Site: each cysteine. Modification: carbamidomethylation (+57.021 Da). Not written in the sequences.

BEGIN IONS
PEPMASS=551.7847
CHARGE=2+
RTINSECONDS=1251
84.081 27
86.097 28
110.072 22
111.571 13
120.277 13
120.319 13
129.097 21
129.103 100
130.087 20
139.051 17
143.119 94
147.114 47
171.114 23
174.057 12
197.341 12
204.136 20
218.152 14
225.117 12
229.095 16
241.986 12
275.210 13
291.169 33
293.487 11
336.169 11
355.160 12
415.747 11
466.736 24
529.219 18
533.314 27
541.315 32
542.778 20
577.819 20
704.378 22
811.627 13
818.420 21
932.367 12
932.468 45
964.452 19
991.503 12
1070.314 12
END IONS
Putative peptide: AVNNYHISGK
Confidence: 99%
Not ruled out: nothing close
PTMs: none; Formula: C48H75N15O15; Theoretical neutral mass: 1101.5567 Da; Mass error: -1.7 ppm; Bond coverage: 7 of 9; Neutral mass: 1101.555 Da; Stretches of unproven order: A1-V2, H6-I7
Assignments:
imm. K-NH3 84.08
imm. L/I 86.10
imm. H 110.07
y1-H2O 129.10
y1-NH3 130.09
a2 143.12
y1 147.11
b2 171.11
y2 204.14
int(NN) 229.10
y3 291.17
y8^2 466.74
int(NNYH) 529.22
y5 541.32
prec-H2O^2 542.78
y6 704.38
y7 818.42
y8 932.47

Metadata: organism=Prevotella intermedia ATCC 25611 = DSM 20706. Sample conditions: strain: ATCC 25611; medium: brain-heart infusion and tryptic soy broth with hemin, vitamin K and cysteine; time: 24 h growth. The protein sample was treated with trypsin for digestion. Analysis was carried out on Orbitrap Fusion Lumos.